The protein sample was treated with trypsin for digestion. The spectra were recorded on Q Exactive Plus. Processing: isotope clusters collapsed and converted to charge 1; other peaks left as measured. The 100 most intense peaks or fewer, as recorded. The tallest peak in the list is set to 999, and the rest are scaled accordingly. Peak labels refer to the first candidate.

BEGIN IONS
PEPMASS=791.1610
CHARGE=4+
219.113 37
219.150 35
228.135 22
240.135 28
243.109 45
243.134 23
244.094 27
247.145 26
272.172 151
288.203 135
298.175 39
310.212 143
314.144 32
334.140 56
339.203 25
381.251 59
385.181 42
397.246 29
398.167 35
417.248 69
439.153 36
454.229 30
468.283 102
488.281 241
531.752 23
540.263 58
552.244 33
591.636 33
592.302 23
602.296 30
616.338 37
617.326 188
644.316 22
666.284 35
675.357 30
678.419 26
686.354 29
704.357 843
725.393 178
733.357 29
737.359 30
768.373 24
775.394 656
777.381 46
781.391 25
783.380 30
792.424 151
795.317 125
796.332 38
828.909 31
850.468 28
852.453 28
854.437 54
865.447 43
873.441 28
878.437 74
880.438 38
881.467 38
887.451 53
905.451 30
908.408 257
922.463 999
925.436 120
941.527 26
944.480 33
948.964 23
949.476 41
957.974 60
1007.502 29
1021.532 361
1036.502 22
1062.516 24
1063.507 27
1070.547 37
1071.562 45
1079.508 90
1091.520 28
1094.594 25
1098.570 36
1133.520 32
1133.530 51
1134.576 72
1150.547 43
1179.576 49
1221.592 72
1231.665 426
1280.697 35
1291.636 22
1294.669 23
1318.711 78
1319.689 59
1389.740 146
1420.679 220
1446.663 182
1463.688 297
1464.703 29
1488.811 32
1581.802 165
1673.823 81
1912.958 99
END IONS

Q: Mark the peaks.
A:
ion	m/z
internal FA	219.113
internal VF-28	219.150
internal LN	228.135
internal NQ	243.109
internal EL	243.134
internal NE	244.094
internal VF	247.145
y2	288.203
internal SPL	298.175
internal PLV	310.212
internal ANQ	314.144
internal QPL	339.203
internal PLVA	381.251
internal AANQ	385.181
internal SPLV	397.246
b7(2+)	398.167
y3	417.248
b4	439.153
internal PLVAS	468.283
y4	488.281
b9-17(2+)	531.752
b9(2+)	540.263
b5	552.244
b16(3+)	591.636
b11-18(2+)	602.296
y11(2+)	616.338
y5	617.326
b6	666.284
y6-18	686.354
y6	704.357
y7	775.394
b7	795.317
b15-17(2+)	828.909
b16-17(2+)	878.437
b8	908.408
y8	922.463
y9	1021.532
b9	1079.508
b10-17	1133.520
b10	1150.547
b11	1221.592
y11	1231.665
y12	1318.711
y13	1389.740
b13-17	1446.663
b13	1463.688
b13 iso1	1464.703
y14	1488.811
b15	1673.823
b18-18	1912.958

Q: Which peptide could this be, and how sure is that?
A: GDHELNEIK[+43.0058]AANQPLVASPLVFASEAEIR
Certainty: 0.90

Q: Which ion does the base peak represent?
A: m/z 922.463: y8, the last 8 residues (FASEAEIR), charge 1+.